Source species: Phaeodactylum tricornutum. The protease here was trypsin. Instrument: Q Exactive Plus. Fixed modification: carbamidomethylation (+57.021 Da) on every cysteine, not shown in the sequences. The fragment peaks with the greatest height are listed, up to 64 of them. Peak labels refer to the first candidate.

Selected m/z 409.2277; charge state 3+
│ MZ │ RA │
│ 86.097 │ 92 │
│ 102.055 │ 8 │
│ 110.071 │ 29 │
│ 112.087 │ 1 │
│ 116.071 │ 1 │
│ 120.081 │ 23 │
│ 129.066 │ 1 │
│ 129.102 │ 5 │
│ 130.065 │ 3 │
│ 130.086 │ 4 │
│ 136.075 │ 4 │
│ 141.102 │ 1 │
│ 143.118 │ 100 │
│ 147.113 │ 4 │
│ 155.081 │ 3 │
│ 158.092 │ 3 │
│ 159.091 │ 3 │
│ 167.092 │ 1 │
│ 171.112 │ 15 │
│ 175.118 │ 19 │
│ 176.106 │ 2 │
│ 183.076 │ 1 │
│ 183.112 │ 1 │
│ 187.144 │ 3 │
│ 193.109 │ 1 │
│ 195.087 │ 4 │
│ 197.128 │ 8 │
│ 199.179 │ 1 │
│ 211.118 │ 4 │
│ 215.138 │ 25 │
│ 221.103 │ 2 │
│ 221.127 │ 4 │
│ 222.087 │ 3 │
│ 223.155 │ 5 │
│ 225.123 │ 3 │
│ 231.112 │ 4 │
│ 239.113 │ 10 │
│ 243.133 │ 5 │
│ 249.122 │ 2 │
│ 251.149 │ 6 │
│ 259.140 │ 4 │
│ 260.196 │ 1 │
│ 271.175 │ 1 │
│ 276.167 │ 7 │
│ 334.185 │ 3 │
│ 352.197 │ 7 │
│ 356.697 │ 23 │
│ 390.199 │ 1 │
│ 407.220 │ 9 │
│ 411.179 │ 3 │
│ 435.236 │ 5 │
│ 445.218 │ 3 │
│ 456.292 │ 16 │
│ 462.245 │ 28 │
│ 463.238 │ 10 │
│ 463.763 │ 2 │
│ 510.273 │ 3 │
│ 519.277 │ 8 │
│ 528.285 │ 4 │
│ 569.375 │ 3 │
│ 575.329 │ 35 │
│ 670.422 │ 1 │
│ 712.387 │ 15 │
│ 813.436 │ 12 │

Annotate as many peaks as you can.
- 175.118: y1 +R
- 276.167: y2 +T
- 462.245: y3 +W
- 575.329: y4 +L
- 712.387: y5 +H
- 356.697: y5^2+
- 813.436: y6 +T
- 407.220: y6^2+
- 463.763: y7^2+ +L
- 528.285: y8^2+ +E
- 171.112: b2 +GL
- 158.092: y1-17
- 259.140: y2-17
- 445.218: y3-17
- 519.277: y8-18^2+
- 143.118: a2
- 187.144: LT-28 internal
- 197.128: LT-18 internal
- 211.118: TH-28 internal
- 215.138: LT internal
- 221.103: TH-18 internal
- 223.155: HL-28 internal
- 225.123: LE-18 internal
- 239.113: TH internal
- 243.133: LE internal
- 251.149: HL internal
- 334.185: LTH-18 internal
- 352.197: LTH internal
- 86.097: L/I immonium
- 102.055: E immonium
- 110.071: H immonium
- 112.087: R-17 immonium
- 159.091: W immonium

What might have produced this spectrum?
GLELTHLWTR (confident)

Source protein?
Uncharacterized protein (PHATRDRAFT_43420, B7FS65), residues 250 to 259.

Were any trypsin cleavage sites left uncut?
Missed sites: 0.

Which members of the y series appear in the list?
y1, y2, y3, y4, y5, y6, y7 and y8.